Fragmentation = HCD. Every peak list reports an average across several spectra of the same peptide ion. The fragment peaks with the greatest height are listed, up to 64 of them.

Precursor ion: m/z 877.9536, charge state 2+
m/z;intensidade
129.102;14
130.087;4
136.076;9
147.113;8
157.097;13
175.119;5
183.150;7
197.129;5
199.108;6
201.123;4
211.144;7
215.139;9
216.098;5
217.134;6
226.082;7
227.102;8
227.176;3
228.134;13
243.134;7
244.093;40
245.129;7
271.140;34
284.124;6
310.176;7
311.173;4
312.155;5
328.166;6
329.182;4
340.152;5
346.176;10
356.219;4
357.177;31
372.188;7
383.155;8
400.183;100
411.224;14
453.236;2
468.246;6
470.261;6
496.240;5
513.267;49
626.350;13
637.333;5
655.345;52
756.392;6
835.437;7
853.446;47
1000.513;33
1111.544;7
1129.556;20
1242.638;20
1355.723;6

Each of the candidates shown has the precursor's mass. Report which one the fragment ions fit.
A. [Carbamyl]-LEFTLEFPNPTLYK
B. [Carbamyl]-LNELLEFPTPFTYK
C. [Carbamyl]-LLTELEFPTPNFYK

Best fit: B

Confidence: confident, 99%
Peaks accounted for: 129.102 a(1), 130.087 y(1)-NH3, 136.076 Imm-Y, 147.113 y(1), 157.097 b(1), 199.108 internal-PT, 215.139 internal-EL-CO, 216.098 internal-NE-CO, 217.134 internal-FP-CO, 226.082 internal-NE-H2O, 227.176 internal-LL, 243.134 internal-EL, 244.093 internal-NE, 245.129 internal-FP, 271.140 b(2), 310.176 y(2), 328.166 internal-FPT-H2O, 346.176 internal-FPT, 356.219 internal-ELL, 357.177 internal-NEL, 372.188 a(3), 383.155 b(3)-NH3, 400.183 b(3), 411.224 y(3), 470.261 internal-NELL, 496.240 b(4)-NH3, 513.267 b(4), 626.350 b(5), 637.333 y(5)-H2O, 655.345 y(5), 756.392 y(6), 835.437 y(7)-H2O, 853.446 y(7), 1000.513 y(8), 1111.544 y(9)-H2O, 1129.556 y(9), 1242.638 y(10), 1355.723 y(11)